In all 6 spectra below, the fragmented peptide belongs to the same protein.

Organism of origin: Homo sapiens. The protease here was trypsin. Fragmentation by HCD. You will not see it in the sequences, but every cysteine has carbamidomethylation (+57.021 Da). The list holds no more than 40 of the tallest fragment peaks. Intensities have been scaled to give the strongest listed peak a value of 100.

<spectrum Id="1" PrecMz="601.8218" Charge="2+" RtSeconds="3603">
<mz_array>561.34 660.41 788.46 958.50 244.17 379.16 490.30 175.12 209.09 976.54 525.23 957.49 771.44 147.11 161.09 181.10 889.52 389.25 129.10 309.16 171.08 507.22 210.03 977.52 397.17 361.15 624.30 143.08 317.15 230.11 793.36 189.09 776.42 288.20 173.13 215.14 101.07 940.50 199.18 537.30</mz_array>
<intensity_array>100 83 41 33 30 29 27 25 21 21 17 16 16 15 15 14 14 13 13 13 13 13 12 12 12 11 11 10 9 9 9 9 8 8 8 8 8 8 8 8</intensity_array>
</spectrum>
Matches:
#1 EPSTQVATTLR: near certain, 99%
Assigned peaks:
imm. Q: 101.07
internal-ST-CO: 161.09
internal-ST-H2O: 171.08
y1: 175.12
internal-ST: 189.09
b2-H2O: 209.09
internal-TL: 215.14
internal-TQ: 230.11
y2: 288.20
internal-STQ: 317.15
y3: 389.25
b4-H2O: 397.17
y4: 490.30
b5-H2O: 525.23
y10(2+): 537.30
y5: 561.34
b6-H2O: 624.30
y6: 660.41
y7-NH3: 771.44
y7: 788.46
y8: 889.52
y9: 976.54

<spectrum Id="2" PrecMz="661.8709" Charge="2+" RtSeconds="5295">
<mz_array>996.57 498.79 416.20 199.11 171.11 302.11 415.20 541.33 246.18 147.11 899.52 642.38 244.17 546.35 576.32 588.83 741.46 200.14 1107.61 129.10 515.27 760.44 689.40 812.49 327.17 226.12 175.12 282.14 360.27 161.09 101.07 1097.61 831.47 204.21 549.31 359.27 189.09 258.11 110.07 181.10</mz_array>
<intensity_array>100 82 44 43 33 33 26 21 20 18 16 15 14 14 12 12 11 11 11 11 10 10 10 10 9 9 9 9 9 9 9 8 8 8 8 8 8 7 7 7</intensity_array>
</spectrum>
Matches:
#1 GAPTPSAVTPLSPK: near certain, 99%
Assigned peaks:
a2: 101.07
y1-H2O: 129.10
y1: 147.11
internal-AV: 171.11
internal-PT-H2O: 181.10
internal-PT: 199.11
b3: 226.12
y2: 244.17
b4: 327.17
y10(2+): 498.79
y5: 541.33
y11(2+): 549.31
y12-H2O(2+): 588.83
y6: 642.38
y8: 812.49
y9: 899.52
y10: 996.57
y11: 1097.61
Looks chimeric with: STSGGTAALGCLVK, 2+, precursor 661.34. Ions: b2 189.09, y2 246.18, y3 359.27, y5 576.32, y6 689.40, y7 760.44, y8 831.47

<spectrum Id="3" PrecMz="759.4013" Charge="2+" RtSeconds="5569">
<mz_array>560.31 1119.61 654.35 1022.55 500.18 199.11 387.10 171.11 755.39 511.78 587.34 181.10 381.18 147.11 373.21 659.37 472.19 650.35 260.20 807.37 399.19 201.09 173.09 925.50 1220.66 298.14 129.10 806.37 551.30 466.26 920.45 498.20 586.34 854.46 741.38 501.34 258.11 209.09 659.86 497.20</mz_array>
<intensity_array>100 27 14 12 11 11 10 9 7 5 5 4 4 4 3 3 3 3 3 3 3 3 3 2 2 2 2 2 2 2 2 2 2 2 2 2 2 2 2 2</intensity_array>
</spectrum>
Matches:
#1 EAPTPPAVTPPSPEK: very likely, 90%
Assigned peaks:
y1-H2O: 129.10
y1: 147.11
internal-AV: 171.11
a2: 173.09
internal-PT-H2O: 181.10
internal-PT: 199.11
b2: 201.09
b3: 298.14
y3: 373.21
b4-H2O: 381.18
b4: 399.19
internal-PPAVT: 466.26
y10(2+): 511.78
y11-H2O(2+): 551.30
y11(2+): 560.31
y13-H2O(2+): 650.35
y6: 654.35
y7: 755.39
y8: 854.46
y9: 925.50
y10: 1022.55
y11: 1119.61
y12: 1220.66

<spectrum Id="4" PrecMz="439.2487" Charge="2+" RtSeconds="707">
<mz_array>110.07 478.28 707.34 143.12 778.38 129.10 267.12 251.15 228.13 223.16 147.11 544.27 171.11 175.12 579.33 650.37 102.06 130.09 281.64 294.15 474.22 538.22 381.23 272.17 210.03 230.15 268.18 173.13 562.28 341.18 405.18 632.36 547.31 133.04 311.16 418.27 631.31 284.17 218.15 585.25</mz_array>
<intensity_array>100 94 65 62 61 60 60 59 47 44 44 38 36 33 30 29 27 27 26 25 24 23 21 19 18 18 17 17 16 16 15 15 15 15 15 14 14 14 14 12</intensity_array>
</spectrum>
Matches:
#1 GGLATPPHK: near certain, 99%
Assigned peaks:
imm. H: 110.07
y1-H2O: 129.10
y1-NH3: 130.09
y1: 147.11
b3: 228.13
y2: 284.17
y3: 381.23
y4: 478.28
y5: 579.33
y6-H2O: 632.36
y6: 650.37

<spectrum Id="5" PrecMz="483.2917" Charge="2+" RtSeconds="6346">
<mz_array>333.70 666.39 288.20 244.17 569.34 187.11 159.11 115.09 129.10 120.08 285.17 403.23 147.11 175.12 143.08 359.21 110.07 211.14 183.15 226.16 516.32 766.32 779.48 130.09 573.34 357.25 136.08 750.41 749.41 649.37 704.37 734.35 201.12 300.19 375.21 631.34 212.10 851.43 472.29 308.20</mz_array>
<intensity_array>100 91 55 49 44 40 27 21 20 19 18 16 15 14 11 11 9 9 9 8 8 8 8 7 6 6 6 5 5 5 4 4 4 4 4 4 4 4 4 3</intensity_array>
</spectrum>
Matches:
#1 SVIPPLPSR: near certain, 99%
Assigned peaks:
a2: 159.11
y1: 175.12
internal-IP-CO: 183.15
b2: 187.11
internal-IP: 211.14
y5(2+): 285.17
b3: 300.19
internal-IPP: 308.20
y6(2+): 333.70
y3: 359.21
y4: 472.29
y5: 569.34
y6-NH3: 649.37
y6: 666.39
y7: 779.48

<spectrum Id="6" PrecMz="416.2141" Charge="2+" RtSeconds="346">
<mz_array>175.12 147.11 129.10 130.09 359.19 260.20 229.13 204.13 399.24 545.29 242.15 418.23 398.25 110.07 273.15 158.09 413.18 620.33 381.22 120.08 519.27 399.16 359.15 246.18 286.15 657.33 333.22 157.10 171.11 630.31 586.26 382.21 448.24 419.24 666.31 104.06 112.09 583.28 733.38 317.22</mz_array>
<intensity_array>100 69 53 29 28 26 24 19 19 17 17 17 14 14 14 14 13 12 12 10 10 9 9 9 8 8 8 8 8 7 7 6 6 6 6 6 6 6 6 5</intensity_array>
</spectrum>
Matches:
#1 GGPTTPSSK: near certain, 99%
Assigned peaks:
y1-H2O: 129.10
y1-NH3: 130.09
y1: 147.11
y7(2+): 359.19
y4: 418.23
y5: 519.27
y6: 620.33

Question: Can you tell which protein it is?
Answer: Nascent polypeptide-associated complex subunit alpha, muscle-specific form (NACA, E9PAV3).